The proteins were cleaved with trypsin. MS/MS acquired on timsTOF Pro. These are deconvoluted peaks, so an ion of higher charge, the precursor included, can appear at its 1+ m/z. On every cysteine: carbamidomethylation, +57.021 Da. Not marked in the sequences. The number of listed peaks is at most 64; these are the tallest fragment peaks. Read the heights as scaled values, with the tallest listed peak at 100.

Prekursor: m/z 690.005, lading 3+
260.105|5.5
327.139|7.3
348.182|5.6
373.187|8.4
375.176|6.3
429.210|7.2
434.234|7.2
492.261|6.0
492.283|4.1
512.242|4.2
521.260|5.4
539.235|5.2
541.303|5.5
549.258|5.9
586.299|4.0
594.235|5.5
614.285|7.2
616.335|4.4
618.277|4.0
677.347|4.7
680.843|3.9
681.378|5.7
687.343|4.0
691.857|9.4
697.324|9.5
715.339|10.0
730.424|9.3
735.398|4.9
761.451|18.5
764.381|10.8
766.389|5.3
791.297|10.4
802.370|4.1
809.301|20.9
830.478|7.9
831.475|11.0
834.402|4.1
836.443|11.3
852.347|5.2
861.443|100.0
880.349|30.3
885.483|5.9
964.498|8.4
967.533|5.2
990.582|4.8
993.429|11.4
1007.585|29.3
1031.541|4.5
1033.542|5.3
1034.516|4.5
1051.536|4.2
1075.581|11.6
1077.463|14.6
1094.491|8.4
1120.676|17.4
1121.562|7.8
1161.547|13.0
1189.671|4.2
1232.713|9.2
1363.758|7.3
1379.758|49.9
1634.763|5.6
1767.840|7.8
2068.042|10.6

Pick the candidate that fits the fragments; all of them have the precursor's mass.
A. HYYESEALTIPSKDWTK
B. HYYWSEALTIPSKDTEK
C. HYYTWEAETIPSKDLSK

The peptide is HYYESEALTIPSKDWTK (A). Matched b and y ions: 10 for A, 0 for B and 1 for C.

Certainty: very high
Matched peaks: y3 = 434.23; y4 = 549.26; PSKDWT internal = 715.34; y6 = 764.38; b6-H2O = 791.30; b6 = 809.30; a7 = 852.35; y7 = 861.44; b7 = 880.35; b8 = 993.43; y9 = 1075.58; b9 = 1094.49; b14 = 1634.76